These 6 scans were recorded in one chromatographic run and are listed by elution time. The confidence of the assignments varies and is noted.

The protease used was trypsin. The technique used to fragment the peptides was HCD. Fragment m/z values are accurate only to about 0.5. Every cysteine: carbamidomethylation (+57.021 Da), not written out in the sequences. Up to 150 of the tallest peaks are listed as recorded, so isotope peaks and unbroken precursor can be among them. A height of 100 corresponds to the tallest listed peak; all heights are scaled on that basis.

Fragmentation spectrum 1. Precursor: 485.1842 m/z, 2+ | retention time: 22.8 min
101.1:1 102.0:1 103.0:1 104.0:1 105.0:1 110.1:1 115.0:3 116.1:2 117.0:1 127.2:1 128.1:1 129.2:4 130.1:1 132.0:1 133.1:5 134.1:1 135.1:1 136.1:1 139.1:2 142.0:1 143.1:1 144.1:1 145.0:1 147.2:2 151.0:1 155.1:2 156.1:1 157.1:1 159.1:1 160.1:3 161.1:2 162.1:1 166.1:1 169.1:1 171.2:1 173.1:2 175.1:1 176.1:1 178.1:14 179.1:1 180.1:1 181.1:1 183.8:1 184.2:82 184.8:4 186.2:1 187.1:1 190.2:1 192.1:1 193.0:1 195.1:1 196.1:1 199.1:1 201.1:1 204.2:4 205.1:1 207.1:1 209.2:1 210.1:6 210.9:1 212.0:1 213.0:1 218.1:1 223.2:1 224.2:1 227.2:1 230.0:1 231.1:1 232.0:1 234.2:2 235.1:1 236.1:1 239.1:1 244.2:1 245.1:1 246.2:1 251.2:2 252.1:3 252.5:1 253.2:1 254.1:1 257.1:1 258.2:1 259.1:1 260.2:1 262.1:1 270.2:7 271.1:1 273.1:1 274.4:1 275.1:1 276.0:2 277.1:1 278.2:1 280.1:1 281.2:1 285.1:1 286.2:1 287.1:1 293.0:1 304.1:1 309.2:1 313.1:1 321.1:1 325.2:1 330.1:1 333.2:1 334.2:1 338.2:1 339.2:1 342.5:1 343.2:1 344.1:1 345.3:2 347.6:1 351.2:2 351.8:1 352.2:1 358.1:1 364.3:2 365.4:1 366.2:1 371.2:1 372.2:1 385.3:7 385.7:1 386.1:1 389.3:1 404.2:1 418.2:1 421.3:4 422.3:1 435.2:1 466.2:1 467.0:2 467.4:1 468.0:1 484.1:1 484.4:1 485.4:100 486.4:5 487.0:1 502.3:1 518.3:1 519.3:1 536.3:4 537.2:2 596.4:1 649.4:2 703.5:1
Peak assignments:
- 133.1: a1+
- 421.3: y4+
- 204.2: y2+
- 129.2: y1-H2O+
- 536.3: y5+
- 147.2: y1+
- 649.4: y6+
- 537.2: y5+ M+1
- 422.3: y4+ M+1
Putative peptide: CCLN[+0.9840]GCGK
Estimated confidence: 0.90
Runners-up: none
Mods: deamidation on N4 | Chemical formula: C35H60N12O14S3 | Bond coverage: 5 of 7 | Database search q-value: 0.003

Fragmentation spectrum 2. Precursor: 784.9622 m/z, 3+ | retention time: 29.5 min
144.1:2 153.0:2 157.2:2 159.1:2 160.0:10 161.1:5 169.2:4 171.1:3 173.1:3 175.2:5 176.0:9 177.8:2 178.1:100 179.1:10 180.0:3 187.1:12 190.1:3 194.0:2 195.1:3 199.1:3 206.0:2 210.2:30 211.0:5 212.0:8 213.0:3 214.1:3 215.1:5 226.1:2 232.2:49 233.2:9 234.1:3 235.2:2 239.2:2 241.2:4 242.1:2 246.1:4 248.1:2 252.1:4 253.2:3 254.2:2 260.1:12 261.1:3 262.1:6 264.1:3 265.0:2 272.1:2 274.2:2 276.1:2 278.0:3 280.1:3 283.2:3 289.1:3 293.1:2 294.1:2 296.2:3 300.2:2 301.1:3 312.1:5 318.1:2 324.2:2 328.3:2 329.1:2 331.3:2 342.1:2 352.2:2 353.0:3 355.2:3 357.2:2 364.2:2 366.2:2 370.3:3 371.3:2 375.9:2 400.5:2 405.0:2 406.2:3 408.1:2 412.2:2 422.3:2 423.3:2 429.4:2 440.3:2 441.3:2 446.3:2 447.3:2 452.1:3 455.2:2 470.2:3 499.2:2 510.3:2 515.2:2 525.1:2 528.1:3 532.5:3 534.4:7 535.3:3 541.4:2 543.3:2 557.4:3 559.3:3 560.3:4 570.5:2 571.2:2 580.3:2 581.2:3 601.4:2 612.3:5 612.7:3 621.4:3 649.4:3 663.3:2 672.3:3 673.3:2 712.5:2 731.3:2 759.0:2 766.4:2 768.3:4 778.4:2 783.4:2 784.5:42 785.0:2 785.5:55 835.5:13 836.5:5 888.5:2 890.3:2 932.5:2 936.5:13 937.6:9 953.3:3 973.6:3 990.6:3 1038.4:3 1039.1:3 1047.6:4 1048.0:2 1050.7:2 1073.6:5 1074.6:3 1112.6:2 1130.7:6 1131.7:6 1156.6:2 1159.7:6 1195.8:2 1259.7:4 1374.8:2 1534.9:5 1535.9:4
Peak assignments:
- 232.2: a2+
- 936.5: y8+
- 835.5: y7+
- 260.1: b2+
- 937.6: y8+ M+1
- 534.4: y4+
- 1130.7: y10+
- 1073.6: y9+
- 836.5: y7+ M+1
- 175.2: y1+
- 1259.7: y11+
- 1047.6: y18++
- 560.3: b5+
- 535.3: y4+ M+1
- 1074.6: y9+ M+1
- 649.4: y5+
- 778.4: y6+
Putative peptide: CVN[+0.9840]GQCVCDEGHTGEDCAQR
Estimated confidence: 0.80
Runners-up: CVNGQ[+0.9840]CVCDEGHTGEDCAQR (confidence 0.15)

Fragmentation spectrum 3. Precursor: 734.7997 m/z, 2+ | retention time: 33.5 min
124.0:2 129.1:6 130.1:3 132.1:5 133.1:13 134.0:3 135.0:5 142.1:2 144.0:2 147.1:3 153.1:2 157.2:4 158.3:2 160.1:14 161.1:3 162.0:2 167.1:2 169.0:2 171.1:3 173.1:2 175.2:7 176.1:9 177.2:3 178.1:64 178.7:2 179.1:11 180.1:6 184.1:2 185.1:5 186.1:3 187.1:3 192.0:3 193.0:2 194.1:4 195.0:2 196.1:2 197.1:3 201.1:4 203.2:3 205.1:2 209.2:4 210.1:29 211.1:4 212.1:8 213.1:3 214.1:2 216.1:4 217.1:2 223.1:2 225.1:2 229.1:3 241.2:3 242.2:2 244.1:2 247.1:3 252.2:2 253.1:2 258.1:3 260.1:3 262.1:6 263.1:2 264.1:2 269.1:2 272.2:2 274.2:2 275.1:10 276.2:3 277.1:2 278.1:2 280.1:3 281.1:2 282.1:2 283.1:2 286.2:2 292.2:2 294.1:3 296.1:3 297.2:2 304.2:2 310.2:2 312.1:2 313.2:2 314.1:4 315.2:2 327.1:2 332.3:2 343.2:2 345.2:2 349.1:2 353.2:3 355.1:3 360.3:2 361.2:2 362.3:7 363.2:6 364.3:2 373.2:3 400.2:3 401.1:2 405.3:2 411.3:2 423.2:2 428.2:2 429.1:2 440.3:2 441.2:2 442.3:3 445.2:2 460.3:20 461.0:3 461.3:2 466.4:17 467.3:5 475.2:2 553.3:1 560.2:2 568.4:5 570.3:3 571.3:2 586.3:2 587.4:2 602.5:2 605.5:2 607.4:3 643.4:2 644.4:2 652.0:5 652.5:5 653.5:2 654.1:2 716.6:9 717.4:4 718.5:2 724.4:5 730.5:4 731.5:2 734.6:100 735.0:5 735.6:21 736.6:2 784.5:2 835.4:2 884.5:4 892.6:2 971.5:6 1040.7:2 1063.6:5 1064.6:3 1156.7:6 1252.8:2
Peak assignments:
- 460.3: y4+
- 275.1: b3+
- 129.1: y1-H2O+
- 1063.6: y10+
- 247.1: a3+
- 147.1: y1+
- 607.4: y5+
- 1064.6: y10+ M+1
- 560.2: b6-NH3+
- 835.4: y7+
- 445.2: b5-H2O+
Putative peptide: GGCMGNGNNFPSEK
Estimated confidence: 0.90
Runners-up: none
Mods: only the fixed ones | Chemical formula: C58H89N19O22S2 | Bond coverage: 6 of 13 | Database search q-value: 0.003

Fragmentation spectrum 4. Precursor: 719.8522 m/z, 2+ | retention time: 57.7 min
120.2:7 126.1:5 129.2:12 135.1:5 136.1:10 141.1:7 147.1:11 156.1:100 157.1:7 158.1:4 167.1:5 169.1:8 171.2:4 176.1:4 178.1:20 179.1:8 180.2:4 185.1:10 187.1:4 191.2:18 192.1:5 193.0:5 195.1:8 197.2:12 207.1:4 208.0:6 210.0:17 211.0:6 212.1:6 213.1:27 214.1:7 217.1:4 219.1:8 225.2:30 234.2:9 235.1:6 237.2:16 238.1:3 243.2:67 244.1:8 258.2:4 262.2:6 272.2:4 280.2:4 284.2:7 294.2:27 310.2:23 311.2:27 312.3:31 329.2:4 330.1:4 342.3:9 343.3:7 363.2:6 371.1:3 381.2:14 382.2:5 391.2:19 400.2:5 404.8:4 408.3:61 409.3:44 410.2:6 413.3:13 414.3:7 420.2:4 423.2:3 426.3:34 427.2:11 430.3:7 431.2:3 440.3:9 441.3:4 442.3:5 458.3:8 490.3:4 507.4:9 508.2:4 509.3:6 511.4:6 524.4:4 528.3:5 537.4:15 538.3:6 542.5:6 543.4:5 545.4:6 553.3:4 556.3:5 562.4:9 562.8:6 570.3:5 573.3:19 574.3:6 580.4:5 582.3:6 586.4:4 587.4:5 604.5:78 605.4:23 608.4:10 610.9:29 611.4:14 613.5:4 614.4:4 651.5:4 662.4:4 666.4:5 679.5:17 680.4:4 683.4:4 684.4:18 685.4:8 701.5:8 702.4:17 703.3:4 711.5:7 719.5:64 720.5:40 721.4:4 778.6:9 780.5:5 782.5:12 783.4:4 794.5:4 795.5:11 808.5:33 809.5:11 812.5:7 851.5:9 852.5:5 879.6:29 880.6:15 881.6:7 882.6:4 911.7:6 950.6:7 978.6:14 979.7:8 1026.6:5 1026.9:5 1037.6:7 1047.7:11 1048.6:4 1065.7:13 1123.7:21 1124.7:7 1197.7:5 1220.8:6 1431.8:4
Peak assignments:
- 156.1: y1+
- 243.2: y2+
- 808.5: b8-H2O+
- 225.2: y2-H2O+
- 610.9: y12++
- 879.6: b9-H2O+
- 1123.7: y11+
- 191.2: a2+
- 684.4: y7+
- 880.6: b9-H2O+ M+1
- 413.3: y4+ or b4+
- 795.5: y8-NH3+
- 562.4: y11++
- 342.3: y3+
- 685.4: y7+ M+1
- 219.1: b2+
- 1124.7: y11+ M+1
- 812.5: y8+
- 542.5: y5+
- 666.4: y7-H2O+
- 528.3: b5+
- 613.5: y6+
- 794.5: y8-H2O+
Putative peptide: FAPPDVQAAEAVSH
Estimated confidence: 0.99
Runners-up: none
Mods: none | Chemical formula: C64H95N17O21 | Bond coverage: 10 of 13 | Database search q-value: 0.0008

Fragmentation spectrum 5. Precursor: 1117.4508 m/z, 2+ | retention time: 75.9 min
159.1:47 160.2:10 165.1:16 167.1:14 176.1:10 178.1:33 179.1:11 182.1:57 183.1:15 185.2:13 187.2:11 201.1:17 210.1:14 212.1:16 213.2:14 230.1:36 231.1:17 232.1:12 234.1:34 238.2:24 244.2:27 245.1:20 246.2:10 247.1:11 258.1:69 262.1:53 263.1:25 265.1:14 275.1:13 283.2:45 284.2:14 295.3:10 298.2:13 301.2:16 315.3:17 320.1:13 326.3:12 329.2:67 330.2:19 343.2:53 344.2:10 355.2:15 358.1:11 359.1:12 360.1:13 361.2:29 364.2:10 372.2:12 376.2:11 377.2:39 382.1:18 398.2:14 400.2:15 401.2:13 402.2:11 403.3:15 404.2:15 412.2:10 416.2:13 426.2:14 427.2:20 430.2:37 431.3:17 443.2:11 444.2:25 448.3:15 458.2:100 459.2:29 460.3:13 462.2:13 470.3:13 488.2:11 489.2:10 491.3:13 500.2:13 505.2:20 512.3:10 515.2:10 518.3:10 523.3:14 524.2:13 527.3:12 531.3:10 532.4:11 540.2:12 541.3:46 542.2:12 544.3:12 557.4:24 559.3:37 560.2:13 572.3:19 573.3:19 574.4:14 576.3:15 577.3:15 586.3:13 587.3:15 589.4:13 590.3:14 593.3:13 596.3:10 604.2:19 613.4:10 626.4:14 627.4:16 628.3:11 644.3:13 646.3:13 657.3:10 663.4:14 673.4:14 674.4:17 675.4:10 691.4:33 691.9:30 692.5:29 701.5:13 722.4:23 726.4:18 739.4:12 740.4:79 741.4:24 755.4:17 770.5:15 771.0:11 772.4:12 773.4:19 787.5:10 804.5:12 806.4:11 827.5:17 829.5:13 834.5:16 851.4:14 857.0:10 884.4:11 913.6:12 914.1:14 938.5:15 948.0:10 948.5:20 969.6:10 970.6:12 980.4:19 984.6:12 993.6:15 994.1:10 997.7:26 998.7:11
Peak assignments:
- 740.4: y6+
- 182.1: y1+
- 262.1: b2+
- 159.1: immonium W
- 283.2: y2+
- 377.2: b3+
- 430.2: b4-H2O+
- 234.1: a2+
- 691.4: b6+
- 244.2: b2-H2O+
- 741.4: y6+ M+1
- 505.2: b5+
- 448.3: b4+
- 938.5: b8+
- 851.4: b7+
- 359.1: b3-H2O+
- 488.2: b5-NH3+
- 412.2: y3+
Putative peptide: NFDAGWCSIGASNNPCAETY
Estimated confidence: 0.99
Runners-up: none
Mods: only the fixed ones | Chemical formula: C94H132N26O34S2 | Bond coverage: 11 of 19 | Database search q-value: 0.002

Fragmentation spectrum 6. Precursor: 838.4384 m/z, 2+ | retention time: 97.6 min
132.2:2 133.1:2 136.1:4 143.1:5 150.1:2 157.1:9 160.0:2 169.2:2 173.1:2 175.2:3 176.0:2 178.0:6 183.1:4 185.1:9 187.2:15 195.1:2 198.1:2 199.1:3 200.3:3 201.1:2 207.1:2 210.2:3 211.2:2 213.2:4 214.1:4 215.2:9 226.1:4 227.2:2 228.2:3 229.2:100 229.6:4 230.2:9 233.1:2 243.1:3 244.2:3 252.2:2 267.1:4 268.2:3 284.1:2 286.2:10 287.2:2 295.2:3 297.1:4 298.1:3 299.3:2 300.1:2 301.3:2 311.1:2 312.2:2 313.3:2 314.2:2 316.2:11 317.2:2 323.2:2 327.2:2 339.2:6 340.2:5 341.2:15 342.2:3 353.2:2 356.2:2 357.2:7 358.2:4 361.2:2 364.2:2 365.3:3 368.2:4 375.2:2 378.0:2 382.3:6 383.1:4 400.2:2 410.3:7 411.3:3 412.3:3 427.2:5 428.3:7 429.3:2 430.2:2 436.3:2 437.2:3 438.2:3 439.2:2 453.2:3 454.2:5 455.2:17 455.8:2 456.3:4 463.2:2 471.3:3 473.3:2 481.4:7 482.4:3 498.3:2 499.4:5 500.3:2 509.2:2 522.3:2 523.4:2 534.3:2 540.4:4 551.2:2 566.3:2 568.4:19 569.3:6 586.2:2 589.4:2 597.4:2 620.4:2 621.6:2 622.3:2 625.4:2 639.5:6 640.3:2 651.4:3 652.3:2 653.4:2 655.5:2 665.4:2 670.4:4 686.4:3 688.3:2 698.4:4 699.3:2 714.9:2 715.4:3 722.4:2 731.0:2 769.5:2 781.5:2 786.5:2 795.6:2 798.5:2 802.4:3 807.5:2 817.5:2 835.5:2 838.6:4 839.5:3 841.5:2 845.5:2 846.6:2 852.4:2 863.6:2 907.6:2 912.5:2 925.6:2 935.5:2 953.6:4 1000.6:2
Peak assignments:
- 229.2: y2+
- 568.4: a7+
- 187.2: a2+
- 316.2: y3+
- 286.2: b3+
- 215.2: b2+
- 481.4: b6-H2O+
- 410.3: b5-H2O+
- 357.2: b4+
- 428.3: b5+
- 339.2: b4-H2O+
- 499.4: b6+
- 482.4: b6-H2O+ M+1
- 411.3: b5-H2O+ M+1
- 463.2: y4+
- 935.5: b10-H2O+
- 500.3: b6+ M+1
- 429.3: b5+ M+1
Putative peptide: TLAAAAPDQNIFFSPL
Estimated confidence: 0.99
Runners-up: none
Mods: none | Chemical formula: C78H118N18O23 | Bond coverage: 8 of 15 | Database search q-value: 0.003